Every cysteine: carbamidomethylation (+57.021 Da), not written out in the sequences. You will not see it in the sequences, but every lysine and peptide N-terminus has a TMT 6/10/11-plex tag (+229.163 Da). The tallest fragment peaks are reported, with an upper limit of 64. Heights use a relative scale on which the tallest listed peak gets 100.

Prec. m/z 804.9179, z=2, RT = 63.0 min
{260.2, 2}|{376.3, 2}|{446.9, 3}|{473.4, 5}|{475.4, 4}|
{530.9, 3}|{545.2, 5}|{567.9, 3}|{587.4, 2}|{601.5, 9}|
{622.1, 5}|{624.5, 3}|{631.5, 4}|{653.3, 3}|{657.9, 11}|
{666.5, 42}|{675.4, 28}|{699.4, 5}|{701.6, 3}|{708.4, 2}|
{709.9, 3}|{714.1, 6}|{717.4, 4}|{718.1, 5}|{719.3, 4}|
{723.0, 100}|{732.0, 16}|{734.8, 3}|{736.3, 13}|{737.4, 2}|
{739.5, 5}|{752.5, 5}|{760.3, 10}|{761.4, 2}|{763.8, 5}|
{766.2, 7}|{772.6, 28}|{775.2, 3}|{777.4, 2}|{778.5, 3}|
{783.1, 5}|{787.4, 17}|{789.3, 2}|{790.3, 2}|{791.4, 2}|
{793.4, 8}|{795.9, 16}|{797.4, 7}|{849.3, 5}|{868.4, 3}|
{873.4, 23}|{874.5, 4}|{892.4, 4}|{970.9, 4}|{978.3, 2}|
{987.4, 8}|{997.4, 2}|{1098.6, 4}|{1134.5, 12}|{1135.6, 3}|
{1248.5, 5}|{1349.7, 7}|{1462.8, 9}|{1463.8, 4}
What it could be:
- CQLEINFNTLQ - 0.99
Calculated mass: 1607.8180 Da | Precursor mass error: +2.0 ppm | Explained intensity: 23% | Bonds covered: 7 of 10 | Precursor neutral mass: 1607.821 Da | Residues whose order the peaks leave open: C1-E4
Fragment matches:
260.2: y2+
736.3: y6+
737.4: y6+ isotope
760.3: b4+
761.4: b4+ isotope
795.9: precursor-H2O++
873.4: b5+
874.5: b5+ isotope
987.4: b6+
1134.5: b7+
1135.6: b7+ isotope
1248.5: b8+
1349.7: b9+
1462.8: b10+
1463.8: b10+ isotope

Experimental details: The sample was sourced from Homo sapiens. Recorded for this sample: material: cells (streptavidin-enriched proximity-labeled proteins); genotype: doxycycline-inducible AT1R-APEX overexpression; extract: biotin-streptavidin enrichment; method: TMT multiplexed labeling, Orbitrap. Proteins were proteolysed with trypsin. Fragmentation | CID. Fragment masses are of low resolution, good to about 0.5 m/z.